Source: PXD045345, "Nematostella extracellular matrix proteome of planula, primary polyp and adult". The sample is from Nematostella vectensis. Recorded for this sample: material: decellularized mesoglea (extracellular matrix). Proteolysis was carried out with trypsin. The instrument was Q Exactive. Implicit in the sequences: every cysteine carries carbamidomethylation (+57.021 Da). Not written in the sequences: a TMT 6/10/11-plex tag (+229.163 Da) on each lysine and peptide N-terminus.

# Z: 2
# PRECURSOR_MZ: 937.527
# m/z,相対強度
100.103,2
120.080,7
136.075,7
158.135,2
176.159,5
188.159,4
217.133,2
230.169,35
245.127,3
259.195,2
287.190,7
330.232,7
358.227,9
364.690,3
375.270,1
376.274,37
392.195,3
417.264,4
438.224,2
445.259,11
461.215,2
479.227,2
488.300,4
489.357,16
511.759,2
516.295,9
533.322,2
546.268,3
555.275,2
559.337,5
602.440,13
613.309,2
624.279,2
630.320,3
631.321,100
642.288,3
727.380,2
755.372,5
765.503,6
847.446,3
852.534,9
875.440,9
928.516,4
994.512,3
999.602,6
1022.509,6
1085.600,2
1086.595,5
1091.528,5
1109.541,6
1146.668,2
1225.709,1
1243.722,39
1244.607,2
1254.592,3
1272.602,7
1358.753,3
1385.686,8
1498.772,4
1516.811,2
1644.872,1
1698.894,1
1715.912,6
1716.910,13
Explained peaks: 376.274 y1; 489.357 y2; 602.440 y3; 765.503 y4; 852.534 y5; 999.602 y6; 1146.668 y7; 1243.722 y8; 1358.753 y9; 1516.811 y11; 287.190 b1; 358.227 b2; 445.259 b3; 516.295 b4; 631.321 b5; 875.440 b7; 1022.509 b8; 1109.541 b9; 1272.602 b10; 1385.686 b11; 1498.772 b12; 1225.709 y8-H2O; 613.309 b5-H2O; 1091.528 b9-H2O; 1254.592 b10-H2O; 259.195 a1; 330.232 a2; 417.264 a3; 488.300 a4; 847.446 a7; 994.512 a8; 1244.607 a10; 928.516 precursor-H2O^2+; 217.133 int PF-CO; 245.127 int PF; 392.195 int PFF; 479.227 int PFFS; 642.288 int PFFSY; 755.372 int PFFSYL; 120.080 imm F; 136.075 imm Y; 230.169 intact tag
Possible sequences:
1. GASADPFFSYLIK	99%
Formula: C84[13C]8H138N16[15N]2O23; Calculated monoisotopic mass: 1873.0391 Da; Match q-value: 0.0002; Observed mass: 1873.039 Da